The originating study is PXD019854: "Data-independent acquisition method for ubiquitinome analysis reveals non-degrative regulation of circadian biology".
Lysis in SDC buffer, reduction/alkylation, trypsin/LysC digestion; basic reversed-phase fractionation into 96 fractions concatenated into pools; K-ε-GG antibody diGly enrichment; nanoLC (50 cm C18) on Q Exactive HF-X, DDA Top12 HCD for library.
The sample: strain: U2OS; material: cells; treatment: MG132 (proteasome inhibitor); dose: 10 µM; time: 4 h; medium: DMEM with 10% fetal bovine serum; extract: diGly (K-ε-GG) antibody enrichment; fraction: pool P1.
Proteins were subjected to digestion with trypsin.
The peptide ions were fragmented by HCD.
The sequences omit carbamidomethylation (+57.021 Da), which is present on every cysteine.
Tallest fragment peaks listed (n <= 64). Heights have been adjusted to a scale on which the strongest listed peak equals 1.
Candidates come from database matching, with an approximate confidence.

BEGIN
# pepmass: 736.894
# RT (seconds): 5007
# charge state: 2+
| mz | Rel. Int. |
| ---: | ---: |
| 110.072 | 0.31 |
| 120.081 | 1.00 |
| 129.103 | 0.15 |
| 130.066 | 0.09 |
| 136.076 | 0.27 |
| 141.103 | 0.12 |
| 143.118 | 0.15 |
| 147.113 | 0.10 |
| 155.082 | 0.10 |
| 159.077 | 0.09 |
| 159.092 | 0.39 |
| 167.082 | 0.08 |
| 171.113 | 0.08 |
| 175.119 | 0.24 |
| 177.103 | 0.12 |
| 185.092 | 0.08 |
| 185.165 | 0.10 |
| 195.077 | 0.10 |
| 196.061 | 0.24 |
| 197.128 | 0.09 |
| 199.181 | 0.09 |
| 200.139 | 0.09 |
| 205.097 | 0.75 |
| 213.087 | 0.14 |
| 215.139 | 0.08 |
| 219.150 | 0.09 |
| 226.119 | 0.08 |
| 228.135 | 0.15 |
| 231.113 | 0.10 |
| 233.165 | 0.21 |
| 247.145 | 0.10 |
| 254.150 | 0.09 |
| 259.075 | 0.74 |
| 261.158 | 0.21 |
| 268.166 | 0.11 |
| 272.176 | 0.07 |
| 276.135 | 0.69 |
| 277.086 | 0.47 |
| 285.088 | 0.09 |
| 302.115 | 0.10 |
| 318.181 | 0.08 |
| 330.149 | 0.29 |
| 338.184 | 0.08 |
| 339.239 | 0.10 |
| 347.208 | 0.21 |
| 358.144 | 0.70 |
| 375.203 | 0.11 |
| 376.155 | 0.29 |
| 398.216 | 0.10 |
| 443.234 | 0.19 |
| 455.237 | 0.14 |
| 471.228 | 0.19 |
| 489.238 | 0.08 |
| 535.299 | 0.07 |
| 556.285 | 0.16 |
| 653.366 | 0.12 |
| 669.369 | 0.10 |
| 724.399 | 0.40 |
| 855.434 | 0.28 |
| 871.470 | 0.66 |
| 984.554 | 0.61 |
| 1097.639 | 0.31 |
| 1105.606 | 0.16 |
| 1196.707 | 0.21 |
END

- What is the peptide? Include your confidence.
  EM(ox)VILFATTIYR (near certain)

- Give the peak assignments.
  F immonium 120.081; Y immonium 136.076; y1 175.119; int TI-H2O 197.128; b2-CH4SO 213.087; int TI 215.139; b2-H2O 259.075; b2 277.086; y2 338.184; b3-H2O 358.144; b3 376.155; b4-H2O 471.228; b4 489.238; y5 653.366; y6 724.399; y7 871.470; y8 984.554; y9 1097.639; y10 1196.707
Another precursor seems to contribute: FGAVFLWDSGSSVGEITGHNK (3+), giving y1 147.113; b2 205.097; y2 261.158; b3 276.135; b4 375.203; y3 398.216; y4 455.237; y5 556.285; y6 669.369; y8 855.434